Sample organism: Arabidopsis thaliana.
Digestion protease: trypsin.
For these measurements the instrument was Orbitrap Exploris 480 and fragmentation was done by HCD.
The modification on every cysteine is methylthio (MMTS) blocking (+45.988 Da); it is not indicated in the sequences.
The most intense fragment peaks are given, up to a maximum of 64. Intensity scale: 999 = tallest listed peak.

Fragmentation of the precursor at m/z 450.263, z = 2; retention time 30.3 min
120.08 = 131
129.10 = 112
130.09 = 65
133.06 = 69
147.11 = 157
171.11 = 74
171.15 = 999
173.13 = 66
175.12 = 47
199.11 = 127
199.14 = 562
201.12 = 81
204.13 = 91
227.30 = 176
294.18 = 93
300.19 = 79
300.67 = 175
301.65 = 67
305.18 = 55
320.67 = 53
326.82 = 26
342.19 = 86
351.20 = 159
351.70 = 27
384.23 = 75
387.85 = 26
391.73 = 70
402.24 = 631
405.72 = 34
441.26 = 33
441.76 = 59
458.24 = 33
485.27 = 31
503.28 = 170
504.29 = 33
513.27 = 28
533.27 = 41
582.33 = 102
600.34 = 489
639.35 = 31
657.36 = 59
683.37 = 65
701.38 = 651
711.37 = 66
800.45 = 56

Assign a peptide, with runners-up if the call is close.
* VVTPTPTGK (confidence 0.99)

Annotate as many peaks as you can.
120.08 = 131 [n/a]
129.10 = 112 [y1-18]
130.09 = 65 [y1-17]
133.06 = 69 [n/a]
147.11 = 157 [y1]
171.11 = 74 [TP-28 internal]
171.15 = 999 [a2]
173.13 = 66 [VT-28 internal]
175.12 = 47 [n/a]
199.11 = 127 [TP internal]
199.14 = 562 [b2]
201.12 = 81 [VT internal]
204.13 = 91 [y2]
227.30 = 176 [n/a]
294.18 = 93 [n/a]
300.19 = 79 [b3]
300.67 = 175 [y6^2]
301.65 = 67 [n/a]
305.18 = 55 [y3]
320.67 = 53 [n/a]
326.82 = 26 [n/a]
342.19 = 86 [y7-18^2]
351.20 = 159 [n/a]
351.70 = 27 [n/a]
384.23 = 75 [y4-18]
387.85 = 26 [n/a]
391.73 = 70 [y8-18^2]
402.24 = 631 [y4]
405.72 = 34 [n/a]
441.26 = 33 [p-18^2]
441.76 = 59 [n/a]
458.24 = 33 [n/a]
485.27 = 31 [y5-18]
503.28 = 170 [y5]
504.29 = 33 [n/a]
513.27 = 28 [n/a]
533.27 = 41 [n/a]
582.33 = 102 [y6-18]
600.34 = 489 [y6]
639.35 = 31 [n/a]
657.36 = 59 [n/a]
683.37 = 65 [y7-18]
701.38 = 651 [y7]
711.37 = 66 [n/a]
800.45 = 56 [y8]

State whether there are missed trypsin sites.
Count: 0.